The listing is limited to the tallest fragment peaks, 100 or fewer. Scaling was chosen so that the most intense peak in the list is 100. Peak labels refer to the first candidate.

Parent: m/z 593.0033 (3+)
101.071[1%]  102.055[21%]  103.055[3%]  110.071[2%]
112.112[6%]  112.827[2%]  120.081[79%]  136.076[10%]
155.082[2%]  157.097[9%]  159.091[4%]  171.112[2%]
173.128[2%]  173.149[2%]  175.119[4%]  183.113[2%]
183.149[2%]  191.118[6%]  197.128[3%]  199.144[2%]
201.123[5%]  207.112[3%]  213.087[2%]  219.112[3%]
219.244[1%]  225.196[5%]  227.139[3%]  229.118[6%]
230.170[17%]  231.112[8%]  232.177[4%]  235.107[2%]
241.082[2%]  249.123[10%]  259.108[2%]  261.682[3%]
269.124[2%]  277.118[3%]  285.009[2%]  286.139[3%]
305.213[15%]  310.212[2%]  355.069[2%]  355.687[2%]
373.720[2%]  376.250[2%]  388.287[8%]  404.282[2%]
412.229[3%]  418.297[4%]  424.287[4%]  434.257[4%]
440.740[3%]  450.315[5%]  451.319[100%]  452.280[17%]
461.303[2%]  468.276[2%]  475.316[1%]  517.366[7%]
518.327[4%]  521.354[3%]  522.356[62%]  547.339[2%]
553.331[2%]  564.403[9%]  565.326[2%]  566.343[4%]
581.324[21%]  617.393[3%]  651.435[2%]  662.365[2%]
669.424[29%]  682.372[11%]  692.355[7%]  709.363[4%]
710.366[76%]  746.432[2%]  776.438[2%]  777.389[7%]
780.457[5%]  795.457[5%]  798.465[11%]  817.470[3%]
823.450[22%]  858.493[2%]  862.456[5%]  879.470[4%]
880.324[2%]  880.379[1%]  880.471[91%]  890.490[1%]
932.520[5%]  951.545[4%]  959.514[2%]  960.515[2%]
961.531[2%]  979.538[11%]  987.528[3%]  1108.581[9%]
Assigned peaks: y_1 +K(+304.21) 451.319; y_2 +A 522.356; y_2^2 261.682; y_3 +F 669.424; y_4 +E 798.465; b_1 +(+304.21)-F 452.280; b_2 +E 581.324; b_3 +E 710.366; b_4 +L 823.450; b_5 +G 880.471; b_6 +V 979.538; b_7 +E 1108.581; y_4-H2O 780.457; b_3-H2O 692.355; b_5-H2O 862.456; b_6-H2O 961.531; a_1 424.287; a_2 553.331; a_3 682.372; a_4 795.457; a_6 951.545; int. GV 157.097; int. LG 171.112; int. FA-CO 191.118; int. VE-CO 201.123; int. FA 219.112; int. VE 229.118; int. EF-CO 249.123; int. EF-H2O 259.108; int. EF 277.118; int. GVE 286.139; Imm-E 102.055; Imm-F 120.081; whole tag 305.213
Proposed peptide: (+304.21)-FEELGVEFAK(+304.21)
Reliability: 99%
Formula: C71[13C]14H131N13[15N]4O23
Calculated mass: 1775.9955 Da
Precursor error: -4.2 ppm
Intensity explained: 75%
Precursor neutral mass: 1775.988 Da
Order not shown by the fragments: none

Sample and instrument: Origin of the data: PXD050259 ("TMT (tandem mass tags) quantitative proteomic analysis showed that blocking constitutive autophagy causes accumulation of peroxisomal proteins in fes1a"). The material is from Arabidopsis thaliana. Protein digestion was performed with trypsin. The mass spectrometer used was Q Exactive HF, with HCD as the fragmentation method.